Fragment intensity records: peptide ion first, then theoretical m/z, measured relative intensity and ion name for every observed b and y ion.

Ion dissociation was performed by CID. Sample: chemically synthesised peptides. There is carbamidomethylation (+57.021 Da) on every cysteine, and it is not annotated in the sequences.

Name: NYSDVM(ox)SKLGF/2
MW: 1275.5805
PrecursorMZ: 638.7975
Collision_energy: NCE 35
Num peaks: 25
223.108 26 y2
276.163 1 y5 2+
278.114 34 b2
336.192 16 y3
365.146 6 b3
399.215 1 y7 2+
464.287 13 y4
471.205 12 b8 2+
480.173 10 b4
500.244 7 y9 2+
527.747 15 b9 2+
551.319 35 y5
556.258 65 b10 2+
579.241 21 b5
581.776 16 y10 2+
698.354 39 y6
726.276 16 b6
797.423 16 y7
813.308 8 b7
912.450 25 y8
941.403 41 b8
999.482 100 y9
1054.487 69 b9
1111.509 23 b10
1162.545 1 y10

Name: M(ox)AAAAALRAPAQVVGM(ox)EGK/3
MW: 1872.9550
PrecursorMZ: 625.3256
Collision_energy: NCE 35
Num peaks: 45
204.134 1 y2
219.080 11 b2
240.610 1 y4 2+
269.121 1 y5 2+
290.117 8 b3
318.655 1 y6 2+
333.177 1 y3
361.154 6 b4
368.189 3 y7 2+
386.710 1 b8 2+
422.229 2 b9 2+
432.191 6 b5
432.218 6 y8 2+
470.755 2 b10 2+
480.212 1 y4
503.228 5 b6
506.274 2 b11 2+
516.263 6 y10 2+
537.234 5 y5
551.782 5 y11 2+
570.303 10 b12 2+
616.312 19 b7
619.837 3 b13 2+
629.832 1 y12 2+
636.302 7 y6
669.372 4 b14 2+
686.374 22 y13 2+
721.893 44 y14 2+
735.371 4 y7
757.411 64 y15 2+
771.400 2 b16 2+
772.413 3 b8
792.930 100 y16 2+
828.448 68 y17 2+
835.921 2 b17 2+
843.451 4 b9
863.967 5 y18 2+
864.432 4 b18 2+
934.466 1 y9
1011.540 1 b11
1031.519 2 y10
1102.556 1 y11
1139.599 1 b12
1258.657 1 y12
1337.736 1 b14

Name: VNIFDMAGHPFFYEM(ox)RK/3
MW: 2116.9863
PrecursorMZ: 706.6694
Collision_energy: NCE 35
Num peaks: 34
214.119 9 b2
290.150 1 y4 2+
303.214 1 y2
327.203 9 b3
445.215 3 y6 2+
450.249 2 y3
474.271 5 b4
493.232 1 b9 2+
567.276 5 y8 2+
579.292 2 y4
589.298 4 b5
615.292 1 b11 2+
635.805 26 y9 2+
664.316 25 y10 2+
699.835 20 y11 2+
720.339 4 b6
742.355 2 y5
765.355 25 y12 2+
770.358 1 b13 2+
791.376 6 b7
822.869 56 y13 2+
848.397 1 b8
889.424 2 y6
896.403 100 y14 2+
908.397 2 b15 2+
985.456 3 b9
986.448 3 b16 2+
1009.966 2 y16 2+
1036.492 1 y7
1082.509 1 b10
1133.545 1 y8
1229.577 1 b11
1270.604 1 y9
1376.646 1 b12

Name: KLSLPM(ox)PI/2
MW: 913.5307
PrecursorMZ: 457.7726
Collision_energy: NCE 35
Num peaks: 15
229.155 72 y2
242.186 2 b2
270.181 1 b5 2+
329.218 2 b3
343.699 3 b6 2+
376.190 2 y3
392.225 5 b7 2+
442.302 26 b4
473.243 25 y4
539.355 2 b5
586.327 3 y5
673.359 2 y6
686.391 100 b6
783.443 1 b7
786.443 1 y7

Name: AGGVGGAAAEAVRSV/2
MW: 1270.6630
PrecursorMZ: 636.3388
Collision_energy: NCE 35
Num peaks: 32
186.087 1 b3
205.118 2 y2
285.156 8 b4
342.177 5 b5
361.219 48 y3
366.206 1 y7 2+
399.199 3 b6
460.288 27 y4
465.754 1 y10 2+
470.236 12 b7
494.265 2 y11 2+
531.325 31 y5
534.283 100 b13 2+
541.273 15 b8
543.799 7 y12 2+
572.309 9 y13 2+
577.799 26 b14 2+
600.820 4 y14 2+
612.310 15 b9
660.367 37 y6
731.405 50 y7
741.353 15 b10
802.442 51 y8
812.390 17 b11
873.479 14 y9
911.458 41 b12
930.500 21 y10
987.522 59 y11
1067.559 7 b13
1086.590 1 y12
1143.612 1 y13
1154.591 1 b14

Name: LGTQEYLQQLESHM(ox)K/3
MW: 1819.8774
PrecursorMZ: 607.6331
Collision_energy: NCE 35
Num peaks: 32
171.113 1 b2
216.107 1 y3 2+
259.623 2 y4 2+
272.160 3 b3
294.148 7 y2
324.145 2 y5 2+
380.687 4 y6 2+
400.219 2 b4
431.207 3 y3
444.716 4 y7 2+
508.745 6 y8 2+
518.239 14 y4
529.262 5 b5
565.287 17 y9 2+
647.282 69 y5
692.325 3 b6
711.340 94 y11 2+
760.366 11 y6
764.376 3 b13 2+
775.369 59 y12 2+
805.409 4 b7
825.893 53 y13 2+
837.893 5 b14 2+
854.404 100 y14 2+
888.424 7 y7
933.468 2 b8
1016.483 2 y8
1061.526 2 b9
1129.567 1 y9
1174.610 1 b10
1292.630 1 y10
1303.653 1 b11

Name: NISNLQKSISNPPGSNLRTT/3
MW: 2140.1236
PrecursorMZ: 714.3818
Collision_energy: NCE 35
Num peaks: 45
221.113 2 y2
228.134 4 b2
245.653 1 y4 2+
315.166 2 b3
346.190 3 y6 2+
377.214 4 y3
423.227 7 y8 2+
429.209 7 b4
443.243 2 b8 2+
471.754 100 y9 2+
490.298 7 y4
528.775 11 y10 2+
542.293 9 b5
543.301 13 b10 2+
572.291 11 y11 2+
600.323 30 b11 2+
604.341 10 y5
648.849 29 b12 2+
672.349 11 y13 2+
691.373 10 y6
697.375 38 b13 2+
736.397 9 y14 2+
748.395 5 y7
769.402 17 b15 2+
798.447 7 b7
800.426 14 y15 2+
826.424 8 b16 2+
845.448 46 y8
856.968 7 y16 2+
882.966 7 b17 2+
885.479 10 b8
913.990 24 y17 2+
942.500 50 y9
957.506 75 y18 2+
961.016 12 b18 2+
998.563 10 b9
1011.540 15 b19 2+
1056.543 4 y10
1085.595 8 b10
1143.575 5 y11
1199.638 27 b11
1256.659 1 y12
1296.691 1 b12
1343.691 1 y13
1450.765 1 b14

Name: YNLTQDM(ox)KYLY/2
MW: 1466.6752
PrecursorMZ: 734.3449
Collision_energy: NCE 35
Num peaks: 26
278.114 14 b2
295.165 12 y2
367.183 1 y5 2+
391.198 11 b3
458.229 3 y3
488.726 1 y7 2+
492.245 8 b4
505.734 6 b8 2+
539.250 2 y8 2+
586.324 6 y4
587.266 39 b9 2+
595.792 4 y9 2+
620.304 15 b5
643.808 100 b10 2+
652.813 3 y10 2+
733.359 1 y5
735.331 1 b6
848.386 11 y6
882.366 5 b7
976.444 7 y7
1010.461 12 b8
1077.492 16 y8
1173.525 31 b9
1190.576 7 y9
1286.609 12 b10
1304.619 1 y10